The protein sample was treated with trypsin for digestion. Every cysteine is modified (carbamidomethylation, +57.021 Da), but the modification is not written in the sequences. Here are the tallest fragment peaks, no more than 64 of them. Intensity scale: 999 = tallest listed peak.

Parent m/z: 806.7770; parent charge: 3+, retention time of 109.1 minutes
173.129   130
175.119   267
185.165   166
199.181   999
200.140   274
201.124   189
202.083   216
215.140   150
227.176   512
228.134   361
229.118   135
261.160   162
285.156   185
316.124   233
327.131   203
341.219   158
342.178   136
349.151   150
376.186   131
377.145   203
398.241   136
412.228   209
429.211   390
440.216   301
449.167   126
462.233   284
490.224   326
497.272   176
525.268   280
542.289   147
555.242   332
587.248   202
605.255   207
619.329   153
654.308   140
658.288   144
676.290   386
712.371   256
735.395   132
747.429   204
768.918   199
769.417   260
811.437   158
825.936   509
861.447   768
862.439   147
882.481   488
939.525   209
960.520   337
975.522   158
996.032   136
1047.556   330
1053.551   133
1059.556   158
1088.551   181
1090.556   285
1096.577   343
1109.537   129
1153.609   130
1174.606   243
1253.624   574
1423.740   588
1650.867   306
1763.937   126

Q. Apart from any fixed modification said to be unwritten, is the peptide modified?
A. No.

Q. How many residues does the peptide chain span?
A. Residue count: 21.

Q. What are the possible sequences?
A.
#1 LLSNNLINLGIYDEVKETLEK | 0.99

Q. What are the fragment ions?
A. 199.181 a(2), 1423.740 y(12), 1253.624 y(10), 227.176 b(2), 825.936 y(14)²⁺, 882.481 y(15)²⁺, 429.211 int. LSNN, 1096.577 y(19)²⁺, 1650.867 y(14), 1090.556 y(9), 525.268 b(5)-NH3, 769.417 y(13)²⁺ M+1, 712.371 y(12)²⁺, 316.124 int. SNN, 747.429 y(6), 768.918 y(13)²⁺, 285.156 int. NLG, 341.219 int. NLI, 975.522 y(8), 619.329 y(5), 542.289 b(5), 398.241 int. INLG, 996.032 y(17)²⁺, 342.178 int. NNL, 1763.937 y(15)

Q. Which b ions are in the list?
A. b2 and b5.

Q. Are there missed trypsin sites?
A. 1; cleavage was missed after K16.

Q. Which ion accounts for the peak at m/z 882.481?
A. That peak, m/z 882.481, is y(15)²⁺: the last 15 residues (INLGIYDEVKETLEK), charge 2+.

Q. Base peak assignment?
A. Peak m/z 199.181 -> a(2): the first 2 residues (LL), charge 1+, minus CO.